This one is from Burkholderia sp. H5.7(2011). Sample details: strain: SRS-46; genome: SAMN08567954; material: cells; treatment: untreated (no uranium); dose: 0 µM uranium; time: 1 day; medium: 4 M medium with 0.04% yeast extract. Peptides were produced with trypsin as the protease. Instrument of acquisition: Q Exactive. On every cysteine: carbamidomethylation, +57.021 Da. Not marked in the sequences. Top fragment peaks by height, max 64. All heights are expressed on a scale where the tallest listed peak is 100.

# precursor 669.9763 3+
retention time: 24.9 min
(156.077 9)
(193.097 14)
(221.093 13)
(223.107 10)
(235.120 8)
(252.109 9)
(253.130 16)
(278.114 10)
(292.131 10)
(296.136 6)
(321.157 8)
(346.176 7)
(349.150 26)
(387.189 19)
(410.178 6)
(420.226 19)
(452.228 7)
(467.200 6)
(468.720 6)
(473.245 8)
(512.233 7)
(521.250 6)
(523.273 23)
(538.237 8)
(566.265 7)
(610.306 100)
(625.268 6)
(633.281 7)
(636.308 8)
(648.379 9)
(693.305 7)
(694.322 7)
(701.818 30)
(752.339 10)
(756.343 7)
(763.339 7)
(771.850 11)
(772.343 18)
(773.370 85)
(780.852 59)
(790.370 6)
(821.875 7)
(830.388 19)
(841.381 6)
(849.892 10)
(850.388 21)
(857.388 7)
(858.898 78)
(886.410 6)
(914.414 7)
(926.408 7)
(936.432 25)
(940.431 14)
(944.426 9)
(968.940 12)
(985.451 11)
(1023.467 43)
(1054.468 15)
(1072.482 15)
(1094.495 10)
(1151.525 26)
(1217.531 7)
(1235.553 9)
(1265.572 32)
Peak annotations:
ion	m/z
y1	156.077
y2	253.130
y4	523.273
y5	610.306
y6	773.370
y6++	387.189
y7	936.432
y7++	468.720
y8	1023.467
y8++	512.233
y9	1094.495
y10	1151.525
y11	1265.572
y11++	633.281
y12++	701.818
y13++	752.339
y14++	780.852
y15++	830.388
y16++	858.898
y17++	940.431
y18++	968.940
b3	292.131
b4	349.150
b9	857.388
b10	914.414
b11	985.451
b12	1072.482
b13	1235.553
y2-H2O	235.120
y6-NH3	756.343
y12-NH3++	693.305
y14-H2O++	771.850
y14-NH3++	772.343
y15-NH3++	821.875
y16-H2O++	849.892
y16-NH3++	850.388
b12-H2O	1054.468
b13-H2O	1217.531
a4	321.157
internal-GY-CO	193.097
internal-GY	221.093
internal-HN	252.109
internal-GYG	278.114
internal-GTH	296.136
internal-GTHN	410.178
internal-YSNR	521.250
ID: AGYGVGTHNGASYYSNRPH, probability 0.99
Elemental formula: C87H122N28O28
Calculated monoisotopic mass: 2006.8983 Da
Share of listed intensity explained: 86%
Bonds covered: 17 of 18
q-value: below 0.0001
Protein match: Uncharacterized protein (C5615_17885, A0A2S8IQJ2)
Measured neutral mass: 2006.907 Da
Residues whose order the peaks leave open: N16-R17